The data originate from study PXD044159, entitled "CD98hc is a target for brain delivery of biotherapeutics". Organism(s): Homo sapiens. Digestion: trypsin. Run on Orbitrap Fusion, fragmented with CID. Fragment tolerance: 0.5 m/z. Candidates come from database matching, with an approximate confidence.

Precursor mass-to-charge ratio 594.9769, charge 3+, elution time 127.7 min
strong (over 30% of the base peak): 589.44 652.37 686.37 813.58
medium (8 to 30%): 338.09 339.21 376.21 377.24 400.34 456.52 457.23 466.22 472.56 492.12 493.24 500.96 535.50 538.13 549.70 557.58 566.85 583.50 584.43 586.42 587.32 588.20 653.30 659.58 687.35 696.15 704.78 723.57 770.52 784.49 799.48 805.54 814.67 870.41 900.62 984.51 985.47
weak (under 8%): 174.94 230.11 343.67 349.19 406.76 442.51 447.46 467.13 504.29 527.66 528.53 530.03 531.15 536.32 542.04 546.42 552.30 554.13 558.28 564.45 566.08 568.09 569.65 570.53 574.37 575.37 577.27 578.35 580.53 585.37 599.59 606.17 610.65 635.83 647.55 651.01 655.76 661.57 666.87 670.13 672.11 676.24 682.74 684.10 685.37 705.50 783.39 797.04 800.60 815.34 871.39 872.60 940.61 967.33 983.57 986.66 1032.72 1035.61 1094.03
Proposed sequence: [TMT6plex]-AASQVLNSMWQYR
Confidence in the match: 0.99
Molecular formula: C76[13C]4H124N21[15N]O22S; Precursor mass error: +0.2 ppm; Bond coverage: 7 of 12; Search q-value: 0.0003; From protein: Catenin delta-2 (CTNND2, Q9UQB3); Protein positions: 1008-1020; Observed mass: 1781.909 Da
Assigned peaks:
338.09,y2
466.22,y3
652.37,y4
783.39,y5
870.41,y6
984.51,y7
549.70,y8^2
686.37,b5
799.48,b6
400.34,b6^2
457.23,b7^2
500.96,b8^2
659.58,b10^2
723.57,b11^2
557.58,b9-H2O^2
467.13,y3+i
653.30,y4+i
687.35,b5+i
800.60,b6+i